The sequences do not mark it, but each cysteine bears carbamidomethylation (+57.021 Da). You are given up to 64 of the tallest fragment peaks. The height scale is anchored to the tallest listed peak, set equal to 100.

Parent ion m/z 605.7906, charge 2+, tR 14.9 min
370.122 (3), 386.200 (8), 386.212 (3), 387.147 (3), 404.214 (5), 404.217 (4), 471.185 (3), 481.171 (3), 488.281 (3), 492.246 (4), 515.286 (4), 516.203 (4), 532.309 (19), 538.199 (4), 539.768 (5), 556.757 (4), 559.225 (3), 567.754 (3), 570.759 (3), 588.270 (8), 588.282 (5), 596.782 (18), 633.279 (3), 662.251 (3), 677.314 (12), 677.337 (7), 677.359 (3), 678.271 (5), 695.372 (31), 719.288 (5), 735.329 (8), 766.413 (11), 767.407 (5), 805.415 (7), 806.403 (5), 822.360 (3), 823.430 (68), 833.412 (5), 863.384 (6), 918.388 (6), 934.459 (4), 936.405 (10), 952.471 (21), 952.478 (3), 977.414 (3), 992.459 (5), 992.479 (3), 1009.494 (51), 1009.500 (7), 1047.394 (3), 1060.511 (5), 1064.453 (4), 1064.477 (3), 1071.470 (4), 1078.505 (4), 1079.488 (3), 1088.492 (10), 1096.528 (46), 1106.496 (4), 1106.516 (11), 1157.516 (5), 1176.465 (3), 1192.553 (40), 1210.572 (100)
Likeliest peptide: NSGEGAYKEQK, probability 0.99
Formula: C50H79N15O20
Calculated mass: 1209.5626 Da
Cleavages seen: 9 of 10
Taxon: Chryseobacterium nematophagum
Neutral mass: 1209.567 Da
Peak labels: 1210.572 is precursor, 823.430 is y7, 1009.494 is y9, 1096.528 is y10, 695.372 is y5, 952.471 is y8, 532.309 is y4, 596.782 is precursor-H2O^2, 766.413 is y6, 936.405 is b9, 386.200 is y3-H2O, 805.415 is y7-H2O, 918.388 is b9-H2O, 404.214 is y3, 806.403 is y7-NH3, 992.459 is y9-NH3, 516.203 is b6, 934.459 is y8-H2O, 492.246 is int. AYKE, 515.286 is y4-NH3, 677.359 is y5-H2O

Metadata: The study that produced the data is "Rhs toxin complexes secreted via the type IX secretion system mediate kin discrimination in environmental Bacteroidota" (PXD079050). Sample organism: Chryseobacterium nematophagum. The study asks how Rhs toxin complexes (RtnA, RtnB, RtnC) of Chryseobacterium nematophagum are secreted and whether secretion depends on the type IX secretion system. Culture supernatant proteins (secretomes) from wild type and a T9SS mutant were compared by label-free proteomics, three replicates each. The sample: material: culture supernatant (secreted proteins); genotype: wild type; time: overnight culture; extract: TCA precipitation. Digest: trypsin. Acquisition was done on timsTOF HT.